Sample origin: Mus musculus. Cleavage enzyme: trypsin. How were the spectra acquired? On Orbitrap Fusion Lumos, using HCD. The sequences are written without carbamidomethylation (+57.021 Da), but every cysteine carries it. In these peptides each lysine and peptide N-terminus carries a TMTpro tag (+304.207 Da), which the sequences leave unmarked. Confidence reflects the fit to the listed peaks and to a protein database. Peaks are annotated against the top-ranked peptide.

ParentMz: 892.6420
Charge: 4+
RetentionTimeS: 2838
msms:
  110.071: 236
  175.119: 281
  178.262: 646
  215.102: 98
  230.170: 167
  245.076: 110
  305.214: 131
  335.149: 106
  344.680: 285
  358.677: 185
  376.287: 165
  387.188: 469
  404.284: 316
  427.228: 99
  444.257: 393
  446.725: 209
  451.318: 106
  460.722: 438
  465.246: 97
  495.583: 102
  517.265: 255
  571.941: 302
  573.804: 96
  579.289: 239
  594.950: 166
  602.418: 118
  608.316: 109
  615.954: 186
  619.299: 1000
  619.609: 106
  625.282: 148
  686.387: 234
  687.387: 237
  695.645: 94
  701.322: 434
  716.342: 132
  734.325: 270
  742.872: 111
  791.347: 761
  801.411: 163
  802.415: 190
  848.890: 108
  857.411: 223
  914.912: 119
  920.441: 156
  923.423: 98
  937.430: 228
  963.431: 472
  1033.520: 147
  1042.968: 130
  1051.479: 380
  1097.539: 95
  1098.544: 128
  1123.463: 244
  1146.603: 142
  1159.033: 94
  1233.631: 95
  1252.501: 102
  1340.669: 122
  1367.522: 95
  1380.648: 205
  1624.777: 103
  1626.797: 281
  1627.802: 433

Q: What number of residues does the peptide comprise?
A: 28 amino acid residues.

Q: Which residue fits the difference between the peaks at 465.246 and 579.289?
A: The spacing comes out at 114.043. That corresponds to asparagine (N), residue mass 114.043.

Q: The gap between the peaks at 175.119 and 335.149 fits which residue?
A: Taking the difference yields 160.030, in agreement with cysteine (C) with carbamidomethylation, residue mass 160.031.

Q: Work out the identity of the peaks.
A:
- y1, 175.119
- y2, 335.149
- y5, 619.299
- y6, 734.325
- y7, 791.347
- y9, 963.431
- y10, 1123.463
- y11, 1252.501
- y12, 1367.522
- b1, 465.246
- b2, 579.289
- b3, 716.342
- b3^2, 358.677
- b4^2, 387.188
- b5, 920.441
- b5^2, 460.722
- b6, 1033.520
- b6^2, 517.265
- b7, 1146.603
- b7^2, 573.804
- b8, 1233.631
- b10^2, 742.872
- b10^3, 495.583
- b12^2, 857.411
- b12^3, 571.941
- b13^2, 937.430
- b13^3, 625.282
- b15^2, 1051.479
- b15^3, 701.322
- b8-H2O^2, 608.316
- b12-NH3^2, 848.890
- b15-NH3^2, 1042.968
- internal DV, 215.102
- internal DE, 245.076
- immonium H, 110.071
- tag ion, 305.214

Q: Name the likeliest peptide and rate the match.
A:
1) CNHGFILSHNNDCIDVDECATGN(deam)GNLCR: 0.99